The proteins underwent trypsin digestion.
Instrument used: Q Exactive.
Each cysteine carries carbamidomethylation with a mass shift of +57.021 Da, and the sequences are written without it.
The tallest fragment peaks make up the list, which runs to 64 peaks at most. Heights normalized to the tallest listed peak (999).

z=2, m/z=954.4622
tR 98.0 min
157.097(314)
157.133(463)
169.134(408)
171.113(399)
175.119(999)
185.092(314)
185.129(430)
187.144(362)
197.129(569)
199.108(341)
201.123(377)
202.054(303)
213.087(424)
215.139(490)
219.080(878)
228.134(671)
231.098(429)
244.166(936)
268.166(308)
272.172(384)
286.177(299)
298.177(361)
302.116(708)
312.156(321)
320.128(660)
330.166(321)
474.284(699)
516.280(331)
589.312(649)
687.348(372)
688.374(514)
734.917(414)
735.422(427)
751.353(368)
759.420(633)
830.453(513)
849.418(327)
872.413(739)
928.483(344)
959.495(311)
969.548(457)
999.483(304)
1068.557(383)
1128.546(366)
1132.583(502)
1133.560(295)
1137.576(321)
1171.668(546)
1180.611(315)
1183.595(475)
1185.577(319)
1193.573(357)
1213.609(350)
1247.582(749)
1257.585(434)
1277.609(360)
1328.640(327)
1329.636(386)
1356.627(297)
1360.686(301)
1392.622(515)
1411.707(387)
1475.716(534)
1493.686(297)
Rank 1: ALTETDGNM(+15.99)EAAVDWLR
Confidence in the match: strong
Competing matches: none
Molecular formula: C80H126N22O30S
Calculated monoisotopic mass: 1906.8731 Da
Matched intensity: 24%
Bond coverage: 12 of 16
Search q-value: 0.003
Neutral mass: 1906.910 Da
Stretches of unproven order: A1-L2, G7-M9, W15-L16
Peak assignments: 175.119 is y1; 474.284 is y3; 589.312 is y4; 759.420 is y6; 1392.622 is y12; 688.374 is y5; 830.453 is y7; 157.133 is a2; 185.129 is b2; 1277.609 is y11; 959.495 is y8; 268.166 is b3-H2O; 286.177 is b3; 1493.686 is y13